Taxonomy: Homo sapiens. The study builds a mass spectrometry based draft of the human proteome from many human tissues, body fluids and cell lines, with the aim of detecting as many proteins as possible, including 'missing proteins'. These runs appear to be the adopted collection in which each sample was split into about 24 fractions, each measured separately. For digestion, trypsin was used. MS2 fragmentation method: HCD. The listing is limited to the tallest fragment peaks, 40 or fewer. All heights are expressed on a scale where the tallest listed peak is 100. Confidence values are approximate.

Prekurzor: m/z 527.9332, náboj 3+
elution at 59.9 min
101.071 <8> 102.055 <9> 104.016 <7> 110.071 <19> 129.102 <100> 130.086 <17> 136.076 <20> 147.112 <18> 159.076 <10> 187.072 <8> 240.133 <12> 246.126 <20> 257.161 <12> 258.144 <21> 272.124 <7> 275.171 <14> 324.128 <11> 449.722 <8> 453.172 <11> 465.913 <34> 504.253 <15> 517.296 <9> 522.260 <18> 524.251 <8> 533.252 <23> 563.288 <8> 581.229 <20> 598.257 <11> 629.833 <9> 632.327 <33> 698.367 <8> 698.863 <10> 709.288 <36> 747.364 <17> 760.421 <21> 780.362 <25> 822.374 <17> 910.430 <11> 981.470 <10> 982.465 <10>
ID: ADHEQQIKDLEQK
Estimated confidence: very high
Modifications: none; Elemental formula: C66H108N20O25; Calculated mass: 1580.7794 Da; Intensity explained: 78%; Protein: Mitotic spindle assembly checkpoint protein MAD1 (MAD1L1, Q9Y6D9); Protein positions: 219-231; Taxon: Homo sapiens; Observed mass: 1580.778 Da; Order not fixed by the main ion series: L10-E11
Labelled peaks: 147.112 [y1], 275.171 [y2], 517.296 [y4], 632.327 [y5], 760.421 [y6], 629.833 [y10++], 698.367 [y11++], 465.913 [y11+++], 504.253 [y12+++], 187.072 [b2], 324.128 [b3], 453.172 [b4], 581.229 [b5], 709.288 [b6], 822.374 [b7], 533.252 [b9++], 129.102 [y1-H2O], 130.086 [y1-NH3], 257.161 [y2-H2O], 258.144 [y2-NH3], 747.364 [y12-NH3++], 524.251 [b9-H2O++], 159.076 [a2], 522.260 [precursor-NH3+++], 101.071 [imm. Q], 102.055 [imm. E], 110.071 [imm. H], 698.863 [y11++ M+1]